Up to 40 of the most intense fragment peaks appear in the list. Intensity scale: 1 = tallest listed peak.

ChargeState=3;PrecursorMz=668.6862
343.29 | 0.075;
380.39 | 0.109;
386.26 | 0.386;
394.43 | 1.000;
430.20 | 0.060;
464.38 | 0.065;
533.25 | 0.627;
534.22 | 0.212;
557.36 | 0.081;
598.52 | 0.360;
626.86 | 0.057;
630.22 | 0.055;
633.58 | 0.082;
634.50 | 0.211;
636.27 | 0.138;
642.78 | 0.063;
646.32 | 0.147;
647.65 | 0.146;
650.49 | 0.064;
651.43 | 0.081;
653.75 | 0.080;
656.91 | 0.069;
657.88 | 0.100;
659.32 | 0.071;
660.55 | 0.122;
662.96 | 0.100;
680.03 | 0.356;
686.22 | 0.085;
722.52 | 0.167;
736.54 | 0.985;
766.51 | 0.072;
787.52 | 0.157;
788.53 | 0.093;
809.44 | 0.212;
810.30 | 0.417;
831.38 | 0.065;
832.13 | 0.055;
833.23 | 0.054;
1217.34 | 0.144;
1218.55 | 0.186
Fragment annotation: b(3)++ 394.43, b(8)++ 736.54, y(5) 533.25, b(9)++ 810.30, y(4) 386.26, b(6)++ 598.52, b(7)++ 680.03, y(5) M+1 534.22, y(7) 809.44, b(3) 787.52, y(6) 646.32, y(10) 1217.34, precursor-H2O+++ 662.96, b(3) M+1 788.53, b(1) 343.29, y(12)++ 831.38, b(2) 430.20
Best match: [TMT6plex]-LSK[TMT6plex]PC[Trioxidation]C[Carbamidomethyl]YIFPGGR - 0.90
Modified residues: a TMT 6/10/11-plex tag on the N-terminus, a TMT 6/10/11-plex tag on K3, trioxidation on C5 and carbamidomethylation on C6
Calculated monoisotopic mass: 2003.0374 Da
Intensity explained: 71%
Cleavages seen: 7 of 12
Precursor neutral mass: 2003.037 Da
Stretches of unproven order: P4-C6, P10-R13

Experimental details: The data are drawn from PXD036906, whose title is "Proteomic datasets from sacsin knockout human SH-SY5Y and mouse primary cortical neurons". Sampled organism(s): Mus musculus. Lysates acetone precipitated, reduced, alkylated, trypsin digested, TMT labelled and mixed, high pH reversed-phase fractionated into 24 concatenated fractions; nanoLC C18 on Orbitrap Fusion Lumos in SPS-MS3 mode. The enzyme used for digestion was trypsin. Fragment ions were generated by CID. Expect fragment mass errors of up to 0.5 m/z.